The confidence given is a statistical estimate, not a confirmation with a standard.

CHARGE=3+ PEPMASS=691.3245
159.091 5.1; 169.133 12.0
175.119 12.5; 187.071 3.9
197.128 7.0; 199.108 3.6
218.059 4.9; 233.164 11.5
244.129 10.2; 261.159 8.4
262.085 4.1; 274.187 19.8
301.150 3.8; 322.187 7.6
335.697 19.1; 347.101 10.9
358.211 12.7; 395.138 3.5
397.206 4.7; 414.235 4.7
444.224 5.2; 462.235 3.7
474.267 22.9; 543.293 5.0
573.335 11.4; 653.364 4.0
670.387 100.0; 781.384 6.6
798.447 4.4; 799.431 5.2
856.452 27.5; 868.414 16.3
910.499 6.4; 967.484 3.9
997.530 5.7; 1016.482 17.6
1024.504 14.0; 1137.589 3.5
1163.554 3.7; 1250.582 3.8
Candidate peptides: {"LFNSVTC[Carbamidomethyl]SFC[Carbamidomethyl]GEPVAEVR": "near certain, 99%"}
Monoisotopic mass: 2070.9503 Da | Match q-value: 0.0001 | Neutral mass: 2070.952 Da | Order not shown by the fragments: L1-F2, N3-S4, V5-C7, A15-E16
Fragment annotation: 169.133 internal-PV-CO | 175.119 y1 | 187.071 internal-GE | 197.128 internal-PV | 218.059 internal-C[Carbamidomethyl]G | 233.164 a2 | 261.159 b2 | 262.085 internal-TC[Carbamidomethyl] | 274.187 y2 | 301.150 internal-NSV | 335.697 y6^2 | 347.101 internal-C[Carbamidomethyl]GE | 395.138 internal-C[Carbamidomethyl]SF | 397.206 internal-EPVA | 444.224 b4-H2O | 462.235 b4 | 474.267 y4 | 543.293 b5-H2O | 573.335 y5 | 653.364 y6-NH3 | 670.387 y6 | 799.431 y7 | 856.452 y8 | 1016.482 y9 | 1163.554 y10 | 1250.582 y11
Probably co-isolated: SGVLGVSGLSSDFR [z=2] - 244.129 b3 | 322.187 y2 | 414.235 b5 | 781.384 y7 | 868.414 y8 | 967.484 y9 | 1024.504 y10 | 1137.589 y11

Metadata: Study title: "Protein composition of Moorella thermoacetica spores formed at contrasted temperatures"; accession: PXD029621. Taxon: Moorella thermoacetica ATCC 39073. Recorded for this sample: strain: ATCC 39073; material: spores; treatment: sporulation at 55 °C; medium: meat liver agar; extract: total spore protein extract. The sample was digested using trypsin. Tandem mass spectra were obtained on Exactive Plus by means of HCD fragmentation.